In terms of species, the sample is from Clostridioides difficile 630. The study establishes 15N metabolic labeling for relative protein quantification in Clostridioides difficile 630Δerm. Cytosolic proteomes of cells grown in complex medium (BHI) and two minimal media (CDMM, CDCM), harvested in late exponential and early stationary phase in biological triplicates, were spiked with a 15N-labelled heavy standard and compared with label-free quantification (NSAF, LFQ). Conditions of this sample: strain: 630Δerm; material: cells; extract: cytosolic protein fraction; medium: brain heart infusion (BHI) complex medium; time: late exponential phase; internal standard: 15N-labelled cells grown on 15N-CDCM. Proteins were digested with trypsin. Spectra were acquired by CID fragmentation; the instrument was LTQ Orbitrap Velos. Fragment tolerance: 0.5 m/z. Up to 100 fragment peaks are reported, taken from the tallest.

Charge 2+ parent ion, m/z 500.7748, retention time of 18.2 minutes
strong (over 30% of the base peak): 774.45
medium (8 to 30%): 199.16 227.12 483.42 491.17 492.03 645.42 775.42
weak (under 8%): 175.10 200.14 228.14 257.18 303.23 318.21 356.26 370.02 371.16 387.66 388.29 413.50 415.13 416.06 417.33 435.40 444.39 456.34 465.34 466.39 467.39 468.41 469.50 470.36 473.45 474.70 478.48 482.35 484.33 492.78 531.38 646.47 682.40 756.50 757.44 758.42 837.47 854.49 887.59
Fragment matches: y7 (774.45), y7 M+1 (775.42), a2 (199.16), p-18^2 (492.03), b2 (227.12), y6 (645.42), y8^2 (444.39), y7-17 (757.44), y8 (887.59), y7^2 (387.66), y7-18 (756.50), b3 (356.26), y6 M+1 (646.47), y5 (531.38), b8-17 (837.47), y7-17 M+1 (758.42)
Best match: LIENNNGVK
Conf.: secure, 99%
Molecular formula: C42H73N13O15
Share of listed intensity explained: 73%
Bonds covered: 4 of 8
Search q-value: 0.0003
Species: Clostridioides difficile
Neutral mass: 999.535 Da
Residues the ladder does not order: N5-K9